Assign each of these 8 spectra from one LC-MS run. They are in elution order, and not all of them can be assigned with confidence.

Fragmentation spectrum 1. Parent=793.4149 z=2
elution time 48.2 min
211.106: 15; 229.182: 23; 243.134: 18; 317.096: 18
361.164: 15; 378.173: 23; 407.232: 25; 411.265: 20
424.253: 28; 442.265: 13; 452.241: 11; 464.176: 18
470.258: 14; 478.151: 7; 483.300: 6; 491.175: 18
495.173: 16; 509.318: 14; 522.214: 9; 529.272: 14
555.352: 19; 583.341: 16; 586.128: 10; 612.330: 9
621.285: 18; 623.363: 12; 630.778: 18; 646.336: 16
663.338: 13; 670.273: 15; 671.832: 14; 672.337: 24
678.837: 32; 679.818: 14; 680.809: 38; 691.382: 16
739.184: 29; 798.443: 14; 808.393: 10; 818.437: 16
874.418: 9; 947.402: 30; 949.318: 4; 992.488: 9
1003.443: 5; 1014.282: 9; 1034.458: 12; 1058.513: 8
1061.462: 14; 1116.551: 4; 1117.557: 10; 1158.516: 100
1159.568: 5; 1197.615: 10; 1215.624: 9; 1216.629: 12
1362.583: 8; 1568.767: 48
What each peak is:
- 646.336: y(6)
- 874.418: y(8)
- 1003.443: y(9)
- 1116.551: y(10)
- 1215.624: y(11)
- 672.337: y(12)++
- 243.134: b(2)
- 470.258: b(4)
- 583.341: b(5)
- 1197.615: y(11)-H2O
- 663.338: y(12)-H2O++
- 452.241: b(4)-H2O
- 442.265: a(4)
- 1216.629: y(11) 13C
Putative peptide: EIQVIENNQ(+0.98)ALADK (speculative)

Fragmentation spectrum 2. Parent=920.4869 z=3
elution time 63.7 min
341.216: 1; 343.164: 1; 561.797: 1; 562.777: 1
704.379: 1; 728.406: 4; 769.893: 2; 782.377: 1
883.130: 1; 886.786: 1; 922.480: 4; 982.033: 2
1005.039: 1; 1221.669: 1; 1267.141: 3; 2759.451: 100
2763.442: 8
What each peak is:
- 728.406: y(8)
- 922.480: y(10)
- 561.797: y(12)++
- 1221.669: y(13)
- 1267.141: y(26)++
- 341.216: b(3)
- 769.893: b(15)++
- 2759.451: precursor
Putative peptide: ILNLDNDKVNVN(+0.98)GGAVSLGHPLGASGAR (tentative); or ILNLDN(+0.98)DKVNVNGGAVSLGHPLGASGAR (speculative); or ILNLDNDKVN(+0.98)VNGGAVSLGHPLGASGAR (speculative)
These differ only in where the modification sits.

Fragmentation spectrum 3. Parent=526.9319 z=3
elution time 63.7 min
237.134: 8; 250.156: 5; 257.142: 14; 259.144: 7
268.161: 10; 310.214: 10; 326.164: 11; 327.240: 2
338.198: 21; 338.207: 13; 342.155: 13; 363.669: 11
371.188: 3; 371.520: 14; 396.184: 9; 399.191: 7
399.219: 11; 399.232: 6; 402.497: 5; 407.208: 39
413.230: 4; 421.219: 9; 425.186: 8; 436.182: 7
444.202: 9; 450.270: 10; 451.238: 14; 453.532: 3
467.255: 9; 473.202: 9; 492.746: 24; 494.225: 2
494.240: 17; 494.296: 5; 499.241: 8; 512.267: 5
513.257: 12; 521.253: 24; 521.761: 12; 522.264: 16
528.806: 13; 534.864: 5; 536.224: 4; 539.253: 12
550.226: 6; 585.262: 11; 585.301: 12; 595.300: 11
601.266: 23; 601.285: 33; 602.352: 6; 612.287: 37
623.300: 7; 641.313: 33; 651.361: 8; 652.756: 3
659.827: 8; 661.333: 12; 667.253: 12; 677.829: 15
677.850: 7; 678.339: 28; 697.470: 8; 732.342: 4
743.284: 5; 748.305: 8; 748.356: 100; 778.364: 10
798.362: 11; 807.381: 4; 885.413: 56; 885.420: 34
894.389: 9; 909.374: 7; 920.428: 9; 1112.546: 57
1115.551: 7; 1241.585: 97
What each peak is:
- 407.208: y(3)
- 601.285: y(5)
- 748.356: y(6)
- 885.413: y(7)
- 492.746: y(8)++
- 521.253: y(9)++
- 1112.546: y(10)
- 1241.585: y(11)
- 677.829: y(12)++
- 338.207: b(3)
- 467.255: b(4)
- 595.300: b(6)
- 259.144: y(2)-NH3
- 612.287: y(11)-H2O++
- 310.214: a(3)
- 237.134: VH internal
- 342.155: HFG internal
Putative peptide: (-18.01)-ELLEAGVHFGHMTR (fair)

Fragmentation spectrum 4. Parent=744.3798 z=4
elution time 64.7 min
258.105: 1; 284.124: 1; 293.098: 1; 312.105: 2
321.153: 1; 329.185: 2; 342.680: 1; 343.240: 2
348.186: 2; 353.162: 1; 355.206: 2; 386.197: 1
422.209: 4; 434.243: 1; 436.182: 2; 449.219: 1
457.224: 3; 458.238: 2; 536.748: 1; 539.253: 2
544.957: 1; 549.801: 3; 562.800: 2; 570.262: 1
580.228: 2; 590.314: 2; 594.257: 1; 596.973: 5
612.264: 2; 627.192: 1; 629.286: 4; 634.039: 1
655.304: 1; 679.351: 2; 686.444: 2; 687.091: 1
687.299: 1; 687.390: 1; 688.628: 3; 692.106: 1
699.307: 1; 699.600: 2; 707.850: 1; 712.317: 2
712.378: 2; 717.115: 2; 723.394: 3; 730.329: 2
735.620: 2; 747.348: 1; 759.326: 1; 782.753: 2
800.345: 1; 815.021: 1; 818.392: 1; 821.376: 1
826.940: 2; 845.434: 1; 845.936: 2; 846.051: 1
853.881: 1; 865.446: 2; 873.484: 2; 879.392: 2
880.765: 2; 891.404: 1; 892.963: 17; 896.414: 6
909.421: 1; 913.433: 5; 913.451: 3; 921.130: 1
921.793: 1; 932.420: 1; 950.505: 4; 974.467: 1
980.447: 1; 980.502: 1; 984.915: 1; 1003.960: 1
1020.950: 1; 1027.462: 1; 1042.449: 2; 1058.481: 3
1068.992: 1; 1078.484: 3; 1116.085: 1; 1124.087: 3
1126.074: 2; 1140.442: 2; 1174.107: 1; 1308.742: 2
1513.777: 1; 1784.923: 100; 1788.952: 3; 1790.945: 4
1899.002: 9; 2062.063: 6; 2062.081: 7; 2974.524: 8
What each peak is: none
Putative peptide: none found

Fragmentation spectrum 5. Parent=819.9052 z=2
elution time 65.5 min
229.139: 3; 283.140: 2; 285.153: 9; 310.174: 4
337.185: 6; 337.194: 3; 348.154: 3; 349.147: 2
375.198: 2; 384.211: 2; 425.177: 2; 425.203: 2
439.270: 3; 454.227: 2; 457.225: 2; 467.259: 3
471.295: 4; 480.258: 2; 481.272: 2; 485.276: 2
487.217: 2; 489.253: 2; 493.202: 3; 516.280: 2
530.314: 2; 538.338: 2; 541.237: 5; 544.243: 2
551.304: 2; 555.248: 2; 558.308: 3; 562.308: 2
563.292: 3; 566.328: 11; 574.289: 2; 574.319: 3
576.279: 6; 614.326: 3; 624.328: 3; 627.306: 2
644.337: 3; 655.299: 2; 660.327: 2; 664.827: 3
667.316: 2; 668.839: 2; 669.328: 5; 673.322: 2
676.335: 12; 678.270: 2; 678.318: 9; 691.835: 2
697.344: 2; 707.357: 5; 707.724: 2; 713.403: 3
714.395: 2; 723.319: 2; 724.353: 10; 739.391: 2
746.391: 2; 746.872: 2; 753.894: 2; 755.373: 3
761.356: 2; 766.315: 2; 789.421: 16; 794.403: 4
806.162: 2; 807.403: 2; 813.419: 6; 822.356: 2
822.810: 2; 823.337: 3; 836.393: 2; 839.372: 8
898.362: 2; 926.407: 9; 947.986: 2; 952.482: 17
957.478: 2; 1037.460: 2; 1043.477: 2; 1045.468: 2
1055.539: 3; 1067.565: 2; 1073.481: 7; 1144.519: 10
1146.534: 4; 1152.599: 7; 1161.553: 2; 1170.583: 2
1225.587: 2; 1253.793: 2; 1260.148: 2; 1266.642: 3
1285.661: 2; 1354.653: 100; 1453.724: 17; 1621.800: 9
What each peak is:
- 310.174: y(2)
- 425.203: y(3)
- 724.353: y(6)
- 839.372: y(7)
- 926.407: y(8)
- 1073.481: y(9)
- 1144.519: y(10)
- 1354.653: y(12)
- 1453.724: y(13)
- 285.153: b(3)
- 566.328: b(6)
- 713.403: b(7)
- 822.356: y(7)-NH3
- 669.328: y(12)-NH3++
- 538.338: a(6)
- 516.280: PLAFS internal
Putative peptide: ANVPLAFSN(+0.98)GEIDYK (firm)
PTMs: deamidation on N9; Backbone bonds with an ion: 9 of 14

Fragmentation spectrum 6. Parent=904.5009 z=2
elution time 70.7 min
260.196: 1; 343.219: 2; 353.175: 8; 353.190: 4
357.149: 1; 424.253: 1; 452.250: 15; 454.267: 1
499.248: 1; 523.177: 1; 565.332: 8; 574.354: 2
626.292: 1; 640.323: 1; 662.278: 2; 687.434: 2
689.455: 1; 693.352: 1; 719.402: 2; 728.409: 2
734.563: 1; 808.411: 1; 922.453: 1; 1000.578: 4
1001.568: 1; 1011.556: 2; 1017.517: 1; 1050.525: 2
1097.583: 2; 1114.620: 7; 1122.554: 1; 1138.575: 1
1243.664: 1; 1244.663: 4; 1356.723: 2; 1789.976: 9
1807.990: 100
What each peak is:
- 260.196: y(2)
- 574.354: y(5)
- 687.434: y(6)
- 1000.578: y(9)
- 1114.620: y(10)
- 1243.664: y(11)
- 1356.723: y(12)
- 728.409: y(13)++
- 353.175: b(3)
- 452.250: b(4)
- 565.332: b(5)
- 808.411: b(7)
- 922.453: b(8)
- 1050.525: b(9)
- 1097.583: y(10)-NH3
- 719.402: y(13)-H2O++
- 424.253: a(4)
- 1807.990: precursor
- 357.149: NNQ internal
Putative peptide: (-18.01)-EIQVIENNQALADKLK (fair)

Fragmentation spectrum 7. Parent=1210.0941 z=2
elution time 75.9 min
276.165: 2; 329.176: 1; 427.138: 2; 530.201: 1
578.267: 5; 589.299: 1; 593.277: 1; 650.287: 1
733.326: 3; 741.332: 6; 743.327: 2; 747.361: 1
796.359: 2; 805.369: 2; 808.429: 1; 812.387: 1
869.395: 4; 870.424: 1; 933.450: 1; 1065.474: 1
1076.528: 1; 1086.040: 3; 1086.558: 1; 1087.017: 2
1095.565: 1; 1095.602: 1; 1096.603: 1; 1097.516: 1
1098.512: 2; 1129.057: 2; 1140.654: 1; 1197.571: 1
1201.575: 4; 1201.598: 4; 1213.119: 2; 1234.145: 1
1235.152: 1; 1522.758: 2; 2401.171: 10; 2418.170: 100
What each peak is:
- 578.267: y(5)
- 741.332: y(6)
- 812.387: y(7)
- 869.395: y(8)
- 1095.565: y(10)
- 1522.758: y(14)
- 1086.040: y(20)++
- 796.359: b(7)
- 593.277: b(5)-H2O
- 650.287: b(6)-H2O
- 1065.474: b(10)-H2O
- 1201.575: precursor-NH3++
Putative peptide: TFYAQGQTGQ(+0.98)QLLLGAYSAMNR (tentative); or TFYAQGQTGQQ(+0.98)LLLGAYSAMNR (speculative); or TFYAQGQTGQQLLLGAYSAMNR via the M+1 peak (speculative)

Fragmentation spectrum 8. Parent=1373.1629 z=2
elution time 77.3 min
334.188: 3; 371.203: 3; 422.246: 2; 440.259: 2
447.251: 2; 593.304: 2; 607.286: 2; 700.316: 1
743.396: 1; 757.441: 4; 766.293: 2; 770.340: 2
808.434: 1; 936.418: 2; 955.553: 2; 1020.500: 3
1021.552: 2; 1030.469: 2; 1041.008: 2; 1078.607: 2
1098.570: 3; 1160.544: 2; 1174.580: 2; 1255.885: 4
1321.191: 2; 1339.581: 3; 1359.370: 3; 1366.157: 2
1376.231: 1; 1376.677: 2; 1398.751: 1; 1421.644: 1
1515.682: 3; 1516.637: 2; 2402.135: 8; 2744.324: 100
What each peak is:
- 447.251: y(5)
- 607.286: y(6)
- 770.340: y(7)
- 2402.135: y(23)
- 440.259: b(4)
- 1398.751: b(14)
- 700.316: y(13)-H2O++
- 422.246: b(4)-H2O
- 2744.324: precursor
Putative peptide: TQLPLGFPVGGYPAPQGMYYC(+57.02)SVGGK via the M+1 peak (tentative)

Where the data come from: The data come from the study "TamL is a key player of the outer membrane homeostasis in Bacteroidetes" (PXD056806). The sample comes from Flavobacterium johnsoniae. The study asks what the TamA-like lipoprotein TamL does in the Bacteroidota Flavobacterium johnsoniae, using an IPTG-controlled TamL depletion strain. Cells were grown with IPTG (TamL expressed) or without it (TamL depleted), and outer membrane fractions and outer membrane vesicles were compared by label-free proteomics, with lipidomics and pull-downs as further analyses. Experimental condition: medium: CYE medium. Digested with trypsin. Instrument = timsTOF Pro.